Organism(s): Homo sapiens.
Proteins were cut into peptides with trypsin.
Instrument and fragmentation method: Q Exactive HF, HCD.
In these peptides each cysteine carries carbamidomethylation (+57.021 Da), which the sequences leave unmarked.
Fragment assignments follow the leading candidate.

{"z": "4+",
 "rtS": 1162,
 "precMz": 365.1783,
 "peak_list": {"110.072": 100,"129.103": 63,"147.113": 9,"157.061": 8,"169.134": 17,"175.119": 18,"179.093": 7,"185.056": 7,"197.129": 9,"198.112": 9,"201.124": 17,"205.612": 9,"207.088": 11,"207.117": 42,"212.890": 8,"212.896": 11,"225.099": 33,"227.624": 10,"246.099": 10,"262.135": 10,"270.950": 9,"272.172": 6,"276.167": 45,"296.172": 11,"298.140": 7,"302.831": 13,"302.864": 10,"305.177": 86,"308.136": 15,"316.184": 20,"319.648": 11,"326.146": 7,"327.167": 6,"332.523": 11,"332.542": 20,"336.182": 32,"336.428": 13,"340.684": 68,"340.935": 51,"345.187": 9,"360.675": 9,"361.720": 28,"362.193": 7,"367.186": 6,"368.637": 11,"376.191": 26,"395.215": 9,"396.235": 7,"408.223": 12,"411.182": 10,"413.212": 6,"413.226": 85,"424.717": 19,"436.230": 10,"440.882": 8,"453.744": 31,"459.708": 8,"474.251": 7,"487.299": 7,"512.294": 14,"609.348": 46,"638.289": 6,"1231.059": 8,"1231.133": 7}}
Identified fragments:
ion	m/z
y1+ +R	175.119
y2+ +T	276.167
y3+ +H	413.226
y3++	207.117
y4+ +V	512.294
y5+ +P	609.348
y5++	305.177
y6++ +L	361.720
y11+++	440.882
b2+ +HS	225.099
b3+ +T	326.146
b4++ +K	227.624
b6++ +S[Phospho]D	368.637
y3-H2O+	395.215
y3-H2O++	198.112
y5-H2O++	296.172
y8-H3PO4++	453.744
b2-H2O+	207.088
b3-H2O+	308.136
b4-H2O+	436.230
b5-H3PO4++	262.135
b6-H3PO4+	638.289
b6-H3PO4++	319.648
b7-H3PO4++	376.191
b8-H3PO4++	424.717
b9-H3PO4++	474.251
parent-H3PO4++++	340.684
parent-H2O++++	360.675
int. PV-CO	169.134
int. PV	197.129
imm. H	110.072
parent-H3PO4++++ M+1	340.935
Peptide: HSTKS[Phospho]DLPVHTR, probability 99%
Chemical formula: C58H97N20O22P
Precursor mass error: +1.2 ppm
Matched intensity: 69%
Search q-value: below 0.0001
Protein: Centrosomal protein of 170 kDa protein B (CEP170B, Q9Y4F5)
Protein positions: 336-347
Protein's organism: Homo sapiens
Stretches of unproven order: S5-D6